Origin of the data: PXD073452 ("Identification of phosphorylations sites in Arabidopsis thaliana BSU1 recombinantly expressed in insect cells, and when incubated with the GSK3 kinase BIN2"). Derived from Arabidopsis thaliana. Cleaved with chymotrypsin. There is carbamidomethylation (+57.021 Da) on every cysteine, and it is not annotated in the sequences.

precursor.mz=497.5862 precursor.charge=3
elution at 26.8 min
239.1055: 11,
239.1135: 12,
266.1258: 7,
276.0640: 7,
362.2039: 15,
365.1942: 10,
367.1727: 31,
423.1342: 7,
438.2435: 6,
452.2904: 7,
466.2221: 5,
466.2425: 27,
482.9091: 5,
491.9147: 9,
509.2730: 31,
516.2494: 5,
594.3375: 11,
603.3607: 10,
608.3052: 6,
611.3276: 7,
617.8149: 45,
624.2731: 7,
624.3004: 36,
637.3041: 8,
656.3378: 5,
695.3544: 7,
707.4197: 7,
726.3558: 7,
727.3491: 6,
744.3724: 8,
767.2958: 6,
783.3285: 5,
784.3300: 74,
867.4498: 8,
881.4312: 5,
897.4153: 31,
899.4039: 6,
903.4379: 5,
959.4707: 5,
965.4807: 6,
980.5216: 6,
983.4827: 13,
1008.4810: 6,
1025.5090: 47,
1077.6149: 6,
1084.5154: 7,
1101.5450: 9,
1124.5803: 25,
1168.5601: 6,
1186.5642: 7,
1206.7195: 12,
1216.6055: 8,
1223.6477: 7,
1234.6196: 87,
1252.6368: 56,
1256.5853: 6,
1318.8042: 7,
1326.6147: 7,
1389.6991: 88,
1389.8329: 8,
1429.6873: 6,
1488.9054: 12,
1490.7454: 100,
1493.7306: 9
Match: THQVKLCDFGSAK
Posterior probability: 0.50
Next best: THQVKICDFGSAK (confidence 0.50)
Observed mass: 1489.737 Da
Marked peaks for the first candidate:
m/z 239.1135: b2
m/z 266.1258: int HQ
m/z 276.0640: int CD
m/z 362.2039: y4
m/z 365.1942: int HQV
m/z 367.1727: b3
m/z 423.1342: int CDF
m/z 438.2435: a4
m/z 466.2425: b4
m/z 491.9147: precursor-NH3³⁺
m/z 509.2730: y5
m/z 594.3375: b5
m/z 617.8149: y11-H2O²⁺
m/z 624.3004: y6
m/z 637.3041: b11²⁺
m/z 695.3544: y12²⁺
m/z 707.4197: b6
m/z 784.3300: y7
m/z 867.4498: b7
m/z 897.4153: y8
m/z 1008.4810: y9-NH3
m/z 1025.5090: y9
m/z 1124.5803: y10
m/z 1168.5601: b10-H2O
m/z 1186.5642: b10
m/z 1234.6196: y11-H2O
m/z 1252.6368: y11
m/z 1256.5853: b11-NH3
m/z 1389.6991: y12
m/z 1490.7454: precursor